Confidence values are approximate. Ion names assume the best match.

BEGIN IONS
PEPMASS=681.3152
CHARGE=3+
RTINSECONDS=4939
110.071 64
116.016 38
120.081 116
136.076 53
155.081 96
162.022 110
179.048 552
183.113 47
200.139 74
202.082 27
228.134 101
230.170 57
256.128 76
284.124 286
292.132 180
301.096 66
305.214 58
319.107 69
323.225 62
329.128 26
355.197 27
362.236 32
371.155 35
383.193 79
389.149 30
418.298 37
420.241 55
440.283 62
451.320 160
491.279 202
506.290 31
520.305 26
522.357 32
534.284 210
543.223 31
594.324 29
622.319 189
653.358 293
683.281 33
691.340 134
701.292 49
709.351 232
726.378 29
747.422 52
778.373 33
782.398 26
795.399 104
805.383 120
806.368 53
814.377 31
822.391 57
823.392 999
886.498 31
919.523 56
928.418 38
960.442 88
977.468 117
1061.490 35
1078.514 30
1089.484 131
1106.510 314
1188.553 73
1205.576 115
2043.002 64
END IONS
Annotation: b5 at 823.392, y1 at 179.048, b8 at 1106.510, int PGE at 284.124, b4 at 709.351, b2 at 491.279, b3 at 622.319, y2 at 292.132, b4-H2O at 691.340, b8-NH3 at 1089.484, b5-H2O at 805.383, b7 at 977.468, b9 at 1205.576, a5 at 795.399, int LN at 228.134, int PG at 155.081, b7-NH3 at 960.442, int PGEV at 383.193, int LN-CO at 200.139, b9-NH3 at 1188.553, int C[+57.0215]SA at 319.107, int C[+57.0215]SA-H2O at 301.096, whole tag at 305.214, b5-NH3 at 806.368, b1 at 362.236, int PGEVC[+57.0215] at 543.223, a8 at 1078.514, y3-NH3 at 389.149, a3 at 594.324, int SN at 202.082
Possible peptides:
1. [+304.2071]-GEMSNPGEVC[+57.0215]SALNLC[+57.0215] (confident)
PTMs: a TMTpro tag on the N-terminus, carbamidomethylation on C10 and carbamidomethylation on C16
Theoretical neutral mass: 2040.9239 Da
Precursor error: -0.1 ppm
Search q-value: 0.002
Organism: Rattus norvegicus
Observed mass: 2040.924 Da
Peptide ends: one end was not made by the enzyme

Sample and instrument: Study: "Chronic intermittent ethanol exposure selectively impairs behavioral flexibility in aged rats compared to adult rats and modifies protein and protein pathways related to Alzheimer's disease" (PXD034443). Species sampled: Rattus norvegicus. Digestion protease: trypsin. Spectrometer: Q Exactive HF.